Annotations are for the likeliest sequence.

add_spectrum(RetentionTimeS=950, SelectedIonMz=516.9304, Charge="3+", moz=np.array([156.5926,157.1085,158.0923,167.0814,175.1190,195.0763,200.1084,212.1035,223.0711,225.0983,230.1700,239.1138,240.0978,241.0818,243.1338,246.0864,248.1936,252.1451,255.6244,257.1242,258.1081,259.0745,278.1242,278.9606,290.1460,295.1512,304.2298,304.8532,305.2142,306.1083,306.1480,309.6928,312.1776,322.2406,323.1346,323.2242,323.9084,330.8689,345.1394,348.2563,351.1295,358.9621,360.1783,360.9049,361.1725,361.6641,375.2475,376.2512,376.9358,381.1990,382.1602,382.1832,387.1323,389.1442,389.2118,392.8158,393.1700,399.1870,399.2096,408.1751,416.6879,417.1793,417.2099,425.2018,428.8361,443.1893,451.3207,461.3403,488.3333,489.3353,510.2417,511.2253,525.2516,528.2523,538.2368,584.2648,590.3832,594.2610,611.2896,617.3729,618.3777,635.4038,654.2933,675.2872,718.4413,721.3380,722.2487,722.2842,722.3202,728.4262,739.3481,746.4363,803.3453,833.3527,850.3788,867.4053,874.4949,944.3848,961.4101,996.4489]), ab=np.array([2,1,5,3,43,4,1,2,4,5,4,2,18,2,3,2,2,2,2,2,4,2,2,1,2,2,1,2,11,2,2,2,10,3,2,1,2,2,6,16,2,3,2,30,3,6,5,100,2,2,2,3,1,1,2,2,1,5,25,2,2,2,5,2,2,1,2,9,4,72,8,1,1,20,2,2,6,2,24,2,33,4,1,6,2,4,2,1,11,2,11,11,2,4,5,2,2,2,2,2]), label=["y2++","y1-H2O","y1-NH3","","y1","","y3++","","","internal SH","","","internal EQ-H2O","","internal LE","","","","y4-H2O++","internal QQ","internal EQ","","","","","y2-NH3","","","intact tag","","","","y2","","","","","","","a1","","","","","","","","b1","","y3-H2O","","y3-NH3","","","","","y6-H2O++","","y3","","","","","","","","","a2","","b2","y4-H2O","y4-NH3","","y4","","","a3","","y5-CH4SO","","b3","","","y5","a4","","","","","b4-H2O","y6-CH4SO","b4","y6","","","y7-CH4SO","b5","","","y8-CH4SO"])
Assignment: [+304.2071]-ALEQQM[+15.9949]ESHR [0.99]
Formula: C57[13C]7H106N18[15N]2O22S; Theoretical neutral mass: 1547.7687 Da; Matched intensity: 71%; From protein: Kinesin heavy chain isoform 5C (Kif5c, P56536); Organism: Rattus norvegicus; Neutral mass: 1547.769 Da

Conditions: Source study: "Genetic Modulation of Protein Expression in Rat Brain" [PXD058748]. This sample is of Rattus norvegicus origin. Recorded for this sample: material: whole brain. The digesting enzyme was trypsin. Spectra were recorded on Orbitrap Fusion using HCD fragmentation.